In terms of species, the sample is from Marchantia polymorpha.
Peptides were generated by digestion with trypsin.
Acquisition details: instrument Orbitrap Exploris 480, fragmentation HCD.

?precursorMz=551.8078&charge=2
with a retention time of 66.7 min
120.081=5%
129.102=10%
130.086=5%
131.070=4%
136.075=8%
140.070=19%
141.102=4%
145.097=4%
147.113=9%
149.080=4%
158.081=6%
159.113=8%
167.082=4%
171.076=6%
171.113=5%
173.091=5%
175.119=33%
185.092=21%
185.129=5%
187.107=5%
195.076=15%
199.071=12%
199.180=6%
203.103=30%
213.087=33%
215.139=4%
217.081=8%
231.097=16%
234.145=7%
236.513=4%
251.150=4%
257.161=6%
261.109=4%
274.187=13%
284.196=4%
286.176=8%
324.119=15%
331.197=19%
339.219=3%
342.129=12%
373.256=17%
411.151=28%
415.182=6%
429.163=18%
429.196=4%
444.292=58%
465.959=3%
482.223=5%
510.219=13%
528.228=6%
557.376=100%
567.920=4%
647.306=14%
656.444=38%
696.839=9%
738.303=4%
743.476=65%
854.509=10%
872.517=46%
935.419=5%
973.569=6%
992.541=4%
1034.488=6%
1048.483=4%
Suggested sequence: ETESVLAVVR, probability 0.99
Species: Marchantia polymorpha | Observed mass: 1101.601 Da | Residues whose order the peaks leave open: none
Marked peaks:
120.081=5% (?)
129.102=10% (?)
130.086=5% (?)
131.070=4% (?)
136.075=8% (?)
140.070=19% (?)
141.102=4% (?)
145.097=4% (?)
147.113=9% (?)
149.080=4% (?)
158.081=6% (?)
159.113=8% (internal SV-CO)
167.082=4% (?)
171.076=6% (?)
171.113=5% (internal AV)
173.091=5% (?)
175.119=33% (y1)
185.092=21% (?)
185.129=5% (internal LA)
187.107=5% (internal SV)
195.076=15% (?)
199.071=12% (internal ES-H2O)
199.180=6% (?)
203.103=30% (a2)
213.087=33% (b2-H2O)
215.139=4% (?)
217.081=8% (internal ES)
231.097=16% (b2)
234.145=7% (?)
236.513=4% (?)
251.150=4% (?)
257.161=6% (y2-NH3)
261.109=4% (?)
274.187=13% (y2)
284.196=4% (internal VLA)
286.176=8% (?)
324.119=15% (?)
331.197=19% (?)
339.219=3% (?)
342.129=12% (b3-H2O)
373.256=17% (y3)
411.151=28% (?)
415.182=6% (?)
429.163=18% (b4-H2O)
429.196=4% (?)
444.292=58% (y4)
465.959=3% (?)
482.223=5% (?)
510.219=13% (?)
528.228=6% (b5-H2O)
557.376=100% (y5)
567.920=4% (?)
647.306=14% (?)
656.444=38% (y6)
696.839=9% (?)
738.303=4% (?)
743.476=65% (y7)
854.509=10% (y8-H2O)
872.517=46% (y8)
935.419=5% (?)
973.569=6% (y9)
992.541=4% (?)
1034.488=6% (?)
1048.483=4% (?)